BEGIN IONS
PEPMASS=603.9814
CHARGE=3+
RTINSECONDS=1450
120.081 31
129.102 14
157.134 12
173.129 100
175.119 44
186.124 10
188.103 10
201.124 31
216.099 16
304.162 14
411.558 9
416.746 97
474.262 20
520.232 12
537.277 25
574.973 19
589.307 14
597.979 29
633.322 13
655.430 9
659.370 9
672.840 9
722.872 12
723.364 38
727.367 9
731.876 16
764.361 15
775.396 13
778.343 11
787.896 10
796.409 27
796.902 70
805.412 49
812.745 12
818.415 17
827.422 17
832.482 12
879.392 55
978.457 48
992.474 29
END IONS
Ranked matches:
1. SLFTEREN(deam)GVMTLRR (moderate, 80%)
Ions assigned: imm F 120.081, a2 173.129, y1 175.119, b2 201.124, y7²⁺ 416.746, y8²⁺ 474.262, y13³⁺ 537.277, y14³⁺ 574.973, parent-H2O³⁺ 597.979, y5-NH3 659.370, y11-NH3²⁺ 672.840, y12-H2O²⁺ 722.872, y12-NH3²⁺ 723.364, y12²⁺ 731.876, y13-H2O²⁺ 796.409, y13-NH3²⁺ 796.902, y13²⁺ 805.412, b14²⁺ 818.415, y7 832.482, b8 978.457

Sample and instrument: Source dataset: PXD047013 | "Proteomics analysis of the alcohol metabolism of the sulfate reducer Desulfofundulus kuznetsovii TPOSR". This sample is of Desulfofundulus sp. TPOSR origin. Experimental condition: strain: TPOSR (DSM 110707); genome: GCF_011393055.1; material: cells; treatment: lactate (20 mM) as electron donor; time: mid-exponential phase. Proteins were cut into peptides with trypsin. Mass spectrometer: Orbitrap Exploris 480. Fragmentation method: HCD.